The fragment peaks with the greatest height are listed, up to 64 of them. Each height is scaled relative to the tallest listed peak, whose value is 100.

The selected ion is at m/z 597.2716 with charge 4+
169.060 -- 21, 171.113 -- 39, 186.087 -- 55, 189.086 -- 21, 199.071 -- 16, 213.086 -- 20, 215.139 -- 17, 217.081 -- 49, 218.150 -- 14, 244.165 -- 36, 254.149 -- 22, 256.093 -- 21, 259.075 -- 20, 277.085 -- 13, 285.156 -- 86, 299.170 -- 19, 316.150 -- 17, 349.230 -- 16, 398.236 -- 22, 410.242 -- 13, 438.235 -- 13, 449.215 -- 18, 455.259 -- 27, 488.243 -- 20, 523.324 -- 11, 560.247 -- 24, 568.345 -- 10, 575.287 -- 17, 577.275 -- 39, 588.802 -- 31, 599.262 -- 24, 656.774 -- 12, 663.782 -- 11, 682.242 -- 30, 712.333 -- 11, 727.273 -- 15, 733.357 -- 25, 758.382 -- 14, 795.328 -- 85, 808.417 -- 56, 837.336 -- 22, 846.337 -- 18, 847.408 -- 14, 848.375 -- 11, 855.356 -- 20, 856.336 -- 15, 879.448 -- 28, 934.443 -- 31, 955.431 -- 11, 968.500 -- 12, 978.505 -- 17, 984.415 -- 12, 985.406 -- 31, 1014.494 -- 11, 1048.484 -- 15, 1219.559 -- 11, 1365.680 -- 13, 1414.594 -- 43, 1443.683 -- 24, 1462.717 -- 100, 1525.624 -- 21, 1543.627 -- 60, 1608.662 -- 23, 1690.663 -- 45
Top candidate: VGQLGLEM(ox)TDDQVKEC(gsh)TAK - 0.40; or something else - 0.60
Precursor neutral mass: 2385.057 Da
Assigned peaks: 218.150 y2, 727.273 y4, 984.415 y6, 663.782 y9(2+), 285.156 b3, 398.236 b4, 455.259 b5, 568.345 b6, 1525.624 y11-17, 438.235 b5-17

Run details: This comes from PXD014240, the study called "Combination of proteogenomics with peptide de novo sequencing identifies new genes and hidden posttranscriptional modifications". The sample was prepared from Sordaria macrospora. The sample: strain: R19027 (wild type); genotype: wild type; genome: PRJNA391581; material: mycelium; time: 7 days; medium: BMM liquid medium; method: trypsin digestion, pH 8. Digest: trypsin.